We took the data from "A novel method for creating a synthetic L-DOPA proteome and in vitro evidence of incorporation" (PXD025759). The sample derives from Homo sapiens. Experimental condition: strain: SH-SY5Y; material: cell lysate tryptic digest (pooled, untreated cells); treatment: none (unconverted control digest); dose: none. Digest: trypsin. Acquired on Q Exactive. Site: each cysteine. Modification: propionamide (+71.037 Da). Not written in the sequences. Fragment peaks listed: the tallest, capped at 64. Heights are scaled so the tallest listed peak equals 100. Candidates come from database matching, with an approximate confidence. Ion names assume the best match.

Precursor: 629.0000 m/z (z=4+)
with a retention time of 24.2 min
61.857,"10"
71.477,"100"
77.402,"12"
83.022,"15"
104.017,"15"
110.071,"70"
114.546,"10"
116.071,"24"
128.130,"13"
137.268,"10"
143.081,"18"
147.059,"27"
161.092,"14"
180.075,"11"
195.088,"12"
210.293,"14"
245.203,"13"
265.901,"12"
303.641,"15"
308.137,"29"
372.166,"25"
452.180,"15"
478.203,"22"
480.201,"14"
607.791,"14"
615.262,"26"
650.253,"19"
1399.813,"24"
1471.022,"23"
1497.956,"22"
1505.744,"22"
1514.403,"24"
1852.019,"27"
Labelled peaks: 110.071 -> imm. H, 308.137 -> y4++, 615.262 -> y4, 372.166 -> y6++, 478.203 -> y3, 650.253 -> y11-NH3++, 161.092 -> a2, 480.201 -> y8++
Ranked matches: {"STGHGGHCTNCQDNTDGAHCER": "60%"}
Neutral mass: 2511.971 Da